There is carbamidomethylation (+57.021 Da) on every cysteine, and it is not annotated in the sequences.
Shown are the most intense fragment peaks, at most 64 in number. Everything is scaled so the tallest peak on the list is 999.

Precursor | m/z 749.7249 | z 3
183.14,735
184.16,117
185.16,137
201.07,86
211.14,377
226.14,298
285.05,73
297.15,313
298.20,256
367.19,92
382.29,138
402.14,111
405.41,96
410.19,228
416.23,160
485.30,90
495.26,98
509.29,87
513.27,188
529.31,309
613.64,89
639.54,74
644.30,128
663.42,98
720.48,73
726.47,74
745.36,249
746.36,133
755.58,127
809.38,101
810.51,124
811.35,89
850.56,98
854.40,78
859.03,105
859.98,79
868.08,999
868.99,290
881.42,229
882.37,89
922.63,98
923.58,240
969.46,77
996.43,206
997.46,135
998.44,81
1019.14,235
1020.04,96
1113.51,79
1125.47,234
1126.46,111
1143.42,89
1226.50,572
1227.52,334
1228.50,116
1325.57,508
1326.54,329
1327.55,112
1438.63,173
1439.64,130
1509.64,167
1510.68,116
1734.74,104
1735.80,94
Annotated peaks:
- 185.16: y1
- 416.23: y4
- 529.31: y5
- 644.30: y6
- 745.36: y7
- 881.42: y8
- 996.43: y9
- 1125.47: y10
- 1226.50: y11
- 613.64: y11^2
- 1325.57: y12
- 663.42: y12^2
- 1438.63: y13
- 1509.64: y14
- 755.58: y14^2
- 1734.74: y16
- 868.08: y16^2
- 1019.14: y19^2
- 211.14: b2
- 513.27: b5
- 809.38: b8
- 405.41: b8^2
- 922.63: b9
- 810.51: y15-H2O^2
- 859.03: y16-H2O^2
- 367.19: b4-H2O
- 495.26: b5-H2O
- 183.14: a2
- 485.30: a5
- 746.36: y7 iso1
- 882.37: y8 iso1
- 997.46: y9 iso1
- 1126.46: y10 iso1
- 1227.52: y11 iso1
- 1326.54: y12 iso1
- 1439.64: y13 iso1
- 1510.68: y14 iso1
- 1735.80: y16 iso1
Peptide matches:
1. PLSSQPQAIVTEDK[+8.0142]TDISSGR[+10.0083] - near certain
Elemental formula: C81[13C]12H157N21[15N]6O36
Calculated monoisotopic mass: 2246.1509 Da
Matched intensity: 71%
Bonds covered: 14 of 20
Measured neutral mass: 2246.153 Da

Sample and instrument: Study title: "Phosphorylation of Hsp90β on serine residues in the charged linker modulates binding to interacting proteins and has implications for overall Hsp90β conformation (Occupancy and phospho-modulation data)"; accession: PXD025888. The sample was obtained from Homo sapiens. Spectra from Orbitrap Fusion. Fragment masses are of low resolution, good to about 0.5 m/z.